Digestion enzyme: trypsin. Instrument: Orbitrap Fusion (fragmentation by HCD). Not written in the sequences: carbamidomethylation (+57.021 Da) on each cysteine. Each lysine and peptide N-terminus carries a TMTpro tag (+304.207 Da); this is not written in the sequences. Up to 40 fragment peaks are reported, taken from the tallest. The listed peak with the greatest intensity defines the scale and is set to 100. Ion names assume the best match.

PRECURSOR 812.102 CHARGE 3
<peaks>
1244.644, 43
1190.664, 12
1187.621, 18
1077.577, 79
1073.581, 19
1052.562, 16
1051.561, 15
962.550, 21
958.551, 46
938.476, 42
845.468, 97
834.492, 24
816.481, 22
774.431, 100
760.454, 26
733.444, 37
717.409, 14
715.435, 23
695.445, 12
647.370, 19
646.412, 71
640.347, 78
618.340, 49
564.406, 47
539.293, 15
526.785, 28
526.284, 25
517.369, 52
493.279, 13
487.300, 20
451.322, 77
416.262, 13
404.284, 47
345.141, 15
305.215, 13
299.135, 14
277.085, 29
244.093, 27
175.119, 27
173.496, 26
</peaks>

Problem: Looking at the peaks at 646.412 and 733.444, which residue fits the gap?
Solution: The difference is 87.032, which corresponds to serine (S), residue mass 87.032.

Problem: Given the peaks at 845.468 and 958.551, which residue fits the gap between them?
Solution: The difference is 113.083, which corresponds to leucine or isoleucine (L/I), residue mass 113.084.

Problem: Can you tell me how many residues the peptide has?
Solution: Number of residues: 20.

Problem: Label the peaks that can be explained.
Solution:
* 175.119 = y1
* 416.262 = y3
* 487.300 = y4
* 618.340 = y5
* 717.409 = y6
* 774.431 = y7
* 845.468 = y8
* 958.551 = y9
* 1073.581 = y10
* 1187.621 = y11
* 1244.644 = y12
* 404.284 = b1
* 517.369 = b2
* 646.412 = b3
* 733.444 = b4
* 834.492 = b5
* 962.550 = b6
* 1077.577 = b7
* 1190.664 = b8
* 715.435 = b4-H2O
* 816.481 = b5-H2O
* 244.093 = internal QD
* 345.141 = internal TQD
* 305.215 = whole tag

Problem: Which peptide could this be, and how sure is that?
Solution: {"VIESTQDLGNDLAGVMALQR": "secure, 99%"}
Looks chimeric with: MGFPSNIVDSAAENMIK/3 at m/z 811.43, with y1 451.322, b2 493.279, y2 564.406, b3 640.347, y3 695.445, b6 938.476, b7 1051.561